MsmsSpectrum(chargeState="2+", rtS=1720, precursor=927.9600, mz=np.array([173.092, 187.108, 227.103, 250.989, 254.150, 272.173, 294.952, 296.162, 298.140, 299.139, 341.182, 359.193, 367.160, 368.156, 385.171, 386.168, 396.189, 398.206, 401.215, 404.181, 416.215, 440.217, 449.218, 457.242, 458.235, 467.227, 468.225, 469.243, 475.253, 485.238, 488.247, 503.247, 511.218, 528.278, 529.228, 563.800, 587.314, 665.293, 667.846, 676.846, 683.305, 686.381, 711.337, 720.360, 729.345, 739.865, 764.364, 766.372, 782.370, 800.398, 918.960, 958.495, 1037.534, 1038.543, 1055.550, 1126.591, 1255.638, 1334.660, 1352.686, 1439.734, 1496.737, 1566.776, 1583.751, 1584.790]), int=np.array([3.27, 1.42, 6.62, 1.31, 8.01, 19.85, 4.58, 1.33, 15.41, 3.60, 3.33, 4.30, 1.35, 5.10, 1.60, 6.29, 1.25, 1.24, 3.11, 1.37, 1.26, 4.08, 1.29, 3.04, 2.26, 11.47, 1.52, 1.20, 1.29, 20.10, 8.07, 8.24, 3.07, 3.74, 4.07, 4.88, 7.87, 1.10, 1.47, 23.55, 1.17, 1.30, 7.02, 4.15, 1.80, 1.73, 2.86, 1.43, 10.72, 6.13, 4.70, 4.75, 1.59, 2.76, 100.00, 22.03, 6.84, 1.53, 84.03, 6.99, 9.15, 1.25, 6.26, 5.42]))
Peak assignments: b2 = 173.09, internal VS = 187.11, internal PE = 227.10, b3-H2O = 254.15, y2 = 272.17, internal PEA = 298.14, b4-H2O = 341.18, b4 = 359.19, internal SPEA = 385.17, b5-H2O = 398.21, y3 = 401.22, b5 = 416.22, internal PGTNV = 469.24, a6 = 475.25, b6-H2O = 485.24, y4 = 488.25, b6 = 503.25, y10 2+ = 528.28, y11 2+ = 563.80, y5 = 587.31, y13-H2O 2+ = 667.85, y13 2+ = 676.85, y6 = 686.38, b8-H2O = 711.34, y14 2+ = 720.36, b8 = 729.35, y15-H2O 2+ = 739.87, b9-H2O = 782.37, p-H2O 2+ = 918.96, y9 = 958.50, y10-H2O = 1037.53, y10 = 1055.55, y11 = 1126.59, y12 = 1255.64, y13-H2O = 1334.66, y13 = 1352.69, y14 = 1439.73, y15 = 1496.74, b17 = 1583.75
First choice: ATVSGSPEAPGTNVVSEPR (prob. 90%)
Molecular formula: C77H127N23O30
Calculated mass: 1853.9119 Da
Precursor mass error: -3.5 ppm
Share of listed intensity explained: 84%
Cleavages seen: 13 of 18
From protein: UBX domain-containing protein 6 (UBXN6, Q9BZV1)
Residues: 91-109
Protein's organism: Homo sapiens
Neutral mass: 1853.905 Da
Residues the ladder does not order: A1-T2, V3-S4, G11-N13, P18-R19

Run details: Species sampled: Homo sapiens. Peptides were fragmented with HCD.